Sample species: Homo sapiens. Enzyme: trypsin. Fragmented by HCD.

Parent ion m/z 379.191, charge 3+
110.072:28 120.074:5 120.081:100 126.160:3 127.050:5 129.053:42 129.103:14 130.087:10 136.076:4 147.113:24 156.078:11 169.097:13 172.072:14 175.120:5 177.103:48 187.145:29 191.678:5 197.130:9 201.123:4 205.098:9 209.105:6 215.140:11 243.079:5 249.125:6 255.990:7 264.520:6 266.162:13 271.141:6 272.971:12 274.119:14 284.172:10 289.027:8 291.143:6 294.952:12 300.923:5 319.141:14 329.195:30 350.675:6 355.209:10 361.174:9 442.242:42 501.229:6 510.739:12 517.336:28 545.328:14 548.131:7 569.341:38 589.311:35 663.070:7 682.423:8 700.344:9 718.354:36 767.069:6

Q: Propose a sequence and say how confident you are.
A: VNGFEFSAHK (0.99)

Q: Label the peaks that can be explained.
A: [(110.072, "imm H"), (120.081, "imm F"), (129.103, "y1-H2O"), (130.087, "y1-NH3"), (147.113, "y1"), (266.162, "y2-H2O"), (271.141, "b3"), (284.172, "y2"), (319.141, "int. NGF"), (350.675, "y6-H2O++"), (355.209, "y3"), (442.242, "y4"), (589.311, "y5"), (700.344, "y6-H2O"), (718.354, "y6")]

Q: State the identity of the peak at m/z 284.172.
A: At m/z 284.172 the ion is y2, which denotes the last 2 residues (HK), charge 1+.